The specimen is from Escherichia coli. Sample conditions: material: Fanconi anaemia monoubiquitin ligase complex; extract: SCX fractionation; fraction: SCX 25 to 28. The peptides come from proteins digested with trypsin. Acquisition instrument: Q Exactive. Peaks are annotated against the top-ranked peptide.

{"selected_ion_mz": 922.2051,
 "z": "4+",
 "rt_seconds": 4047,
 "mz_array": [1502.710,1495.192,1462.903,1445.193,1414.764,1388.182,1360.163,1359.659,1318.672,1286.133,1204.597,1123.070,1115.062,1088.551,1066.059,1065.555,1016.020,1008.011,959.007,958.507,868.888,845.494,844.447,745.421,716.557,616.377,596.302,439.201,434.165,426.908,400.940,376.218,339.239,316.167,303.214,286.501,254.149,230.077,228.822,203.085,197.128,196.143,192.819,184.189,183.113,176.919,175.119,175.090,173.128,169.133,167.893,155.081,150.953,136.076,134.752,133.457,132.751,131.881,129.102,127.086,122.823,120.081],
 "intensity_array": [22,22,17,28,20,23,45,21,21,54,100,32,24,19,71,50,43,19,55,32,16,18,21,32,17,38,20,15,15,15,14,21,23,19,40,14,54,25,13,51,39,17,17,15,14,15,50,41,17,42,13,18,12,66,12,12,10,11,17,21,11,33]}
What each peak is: y1 175.119 | y2 303.214 | y5 616.377 | y6 745.421 | y9 1088.551 | y14^2 844.447 | y16^2 958.507 | y17^2 1016.020 | y18^2 1065.555 | y19^2 1123.070 | y20^2 1204.597 | y21^2 1286.133 | y22^2 1359.659 | y23^2 1388.182 | y24^2 1445.193 | y25^2 1502.710 | b2 203.085 | b3 316.167 | a2 175.090 | internal GP-CO 127.086 | internal GP 155.081 | internal PV-CO 169.133 | internal PV 197.128 | internal DN 230.077 | internal GPV 254.149 | internal DNGF 434.165 | internal PVIDNG 596.302 | F immonium 120.081 | Y immonium 136.076 | y16^2 isotope 959.007 | y18^2 isotope 1066.059 | y22^2 isotope 1360.163
Likeliest peptide: MAIGPVIDNGFYYDVDLDRTLTQEDVEALEKR
Reliability: 99%
Next best: nothing close
Mods: none
Elemental formula: C162H253N41O55S
Theoretical neutral mass: 3684.7981 Da
Matched intensity: 72%
Cleavages seen: 18 of 31
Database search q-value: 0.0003
Source protein: Threonine--tRNA ligase (thrS, Q8XE27)
Neutral mass: 3684.791 Da
Order not shown by the fragments: M1-A2, G4-I7, L17-D18, R19-Q23, E24-V26, A28-E30